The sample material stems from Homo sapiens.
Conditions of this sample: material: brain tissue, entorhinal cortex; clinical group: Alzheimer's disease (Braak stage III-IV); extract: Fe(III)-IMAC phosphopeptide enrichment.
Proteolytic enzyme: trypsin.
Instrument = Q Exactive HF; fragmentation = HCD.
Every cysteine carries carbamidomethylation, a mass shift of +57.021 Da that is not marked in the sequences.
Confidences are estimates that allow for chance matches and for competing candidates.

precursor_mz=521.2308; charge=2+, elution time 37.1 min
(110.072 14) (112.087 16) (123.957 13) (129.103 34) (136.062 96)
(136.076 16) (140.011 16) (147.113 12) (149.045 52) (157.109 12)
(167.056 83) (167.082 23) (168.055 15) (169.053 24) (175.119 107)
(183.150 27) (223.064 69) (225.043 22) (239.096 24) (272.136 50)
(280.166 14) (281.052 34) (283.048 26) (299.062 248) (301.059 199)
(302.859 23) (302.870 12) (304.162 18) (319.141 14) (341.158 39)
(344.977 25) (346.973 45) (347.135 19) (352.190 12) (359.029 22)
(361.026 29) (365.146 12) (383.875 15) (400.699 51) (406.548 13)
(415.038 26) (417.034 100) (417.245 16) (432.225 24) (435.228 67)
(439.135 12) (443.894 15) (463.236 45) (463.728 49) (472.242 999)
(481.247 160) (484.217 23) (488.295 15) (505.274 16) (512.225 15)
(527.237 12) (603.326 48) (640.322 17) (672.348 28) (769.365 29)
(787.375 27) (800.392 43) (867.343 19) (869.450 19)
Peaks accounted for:
imm R-NH3	112.087
y1-H2O	157.109
y1	175.119
b2	272.136
y2	304.162
b3-H3PO4	341.158
y3	417.245
b3	439.135
precursor-H3PO4^2	472.242
precursor-H2O^2	512.225
b4-H3PO4	527.237
y4	603.326
b5-H3PO4	640.322
y5-H3PO4	672.348
b6-H3PO4	769.365
y6-H3PO4	787.375
b6	867.343
Leading candidate: RDS(+79.97)WIER
Estimated confidence: 99%
Chemical formula: C41H65N14O16P | From protein: Disks large-associated protein 3 (DLGAP3, O95886) | Neutral mass: 1040.447 Da | Order taken from the database: R1-D2